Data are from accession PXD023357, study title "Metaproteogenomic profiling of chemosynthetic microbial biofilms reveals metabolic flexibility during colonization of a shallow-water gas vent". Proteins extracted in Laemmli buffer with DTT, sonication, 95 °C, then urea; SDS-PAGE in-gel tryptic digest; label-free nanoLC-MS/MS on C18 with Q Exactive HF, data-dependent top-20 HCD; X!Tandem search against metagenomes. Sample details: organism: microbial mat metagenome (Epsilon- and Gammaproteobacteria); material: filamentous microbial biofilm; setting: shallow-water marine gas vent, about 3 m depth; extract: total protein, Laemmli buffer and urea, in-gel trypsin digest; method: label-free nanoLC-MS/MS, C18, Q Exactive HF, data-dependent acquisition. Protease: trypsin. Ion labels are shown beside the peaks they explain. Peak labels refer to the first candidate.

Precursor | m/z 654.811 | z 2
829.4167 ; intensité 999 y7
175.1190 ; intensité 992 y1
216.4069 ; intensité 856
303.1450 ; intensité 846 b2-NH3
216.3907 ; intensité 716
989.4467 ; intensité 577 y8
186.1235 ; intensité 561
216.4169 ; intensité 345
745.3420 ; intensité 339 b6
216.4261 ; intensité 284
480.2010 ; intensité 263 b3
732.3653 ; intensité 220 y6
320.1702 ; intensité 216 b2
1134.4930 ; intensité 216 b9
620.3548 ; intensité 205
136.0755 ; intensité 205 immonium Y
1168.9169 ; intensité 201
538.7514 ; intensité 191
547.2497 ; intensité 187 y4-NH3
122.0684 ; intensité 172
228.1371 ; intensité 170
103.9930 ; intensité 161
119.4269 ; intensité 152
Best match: YRC(cam)PPAPYER
Match confidence: 0.99
Calculated monoisotopic mass: 1307.6081 Da
Share of listed intensity explained: 56%
Measured neutral mass: 1307.607 Da